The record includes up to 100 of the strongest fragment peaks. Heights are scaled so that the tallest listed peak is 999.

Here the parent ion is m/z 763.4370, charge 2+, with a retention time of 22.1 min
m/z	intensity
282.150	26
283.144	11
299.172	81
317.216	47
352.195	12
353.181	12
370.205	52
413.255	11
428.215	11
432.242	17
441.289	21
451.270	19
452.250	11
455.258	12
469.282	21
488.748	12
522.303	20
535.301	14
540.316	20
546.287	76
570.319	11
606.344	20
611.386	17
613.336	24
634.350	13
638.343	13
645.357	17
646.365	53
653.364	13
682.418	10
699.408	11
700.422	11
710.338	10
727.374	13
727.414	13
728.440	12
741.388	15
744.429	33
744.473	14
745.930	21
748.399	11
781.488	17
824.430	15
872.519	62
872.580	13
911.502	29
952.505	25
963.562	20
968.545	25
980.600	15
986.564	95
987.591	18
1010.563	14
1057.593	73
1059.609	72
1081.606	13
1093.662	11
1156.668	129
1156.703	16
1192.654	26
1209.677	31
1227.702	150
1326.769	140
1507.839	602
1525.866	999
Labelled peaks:
- 317.216: y3
- 432.242: y4
- 546.287: y5
- 645.357: y6
- 744.429: y7
- 872.519: y8
- 986.564: y9
- 1057.593: y10
- 1156.668: y11
- 1227.702: y12
- 1326.769: y13
- 699.408: y14^2
- 299.172: b3
- 370.205: b4
- 469.282: b5
- 540.316: b6
- 980.600: b10
- 1209.677: b12
- 968.545: y9-H2O
- 570.319: y11-NH3^2
- 282.150: b3-NH3
- 352.195: b4-H2O
- 353.181: b4-NH3
- 451.270: b5-H2O
- 452.250: b5-NH3
- 522.303: b6-H2O
- 963.562: b10-NH3
- 1192.654: b12-NH3
- 1525.866: p
- 428.215: VVND internal
Sequence: QAVAVANKVVNDGIK
Match confidence: 99%
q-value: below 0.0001
Stretches of unproven order: G13-K15

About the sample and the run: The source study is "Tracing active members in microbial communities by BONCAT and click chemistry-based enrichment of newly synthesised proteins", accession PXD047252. Organisms in this study: Saccharomyces cerevisiae and Escherichia coli str. K-12 substr. W3110. Conditions of this sample: extract: newly synthesised protein eluate (amino acid-blocked streptavidin beads). Proteolytic enzyme: trypsin. Instrument | Bruker Daltonics timsTOF series.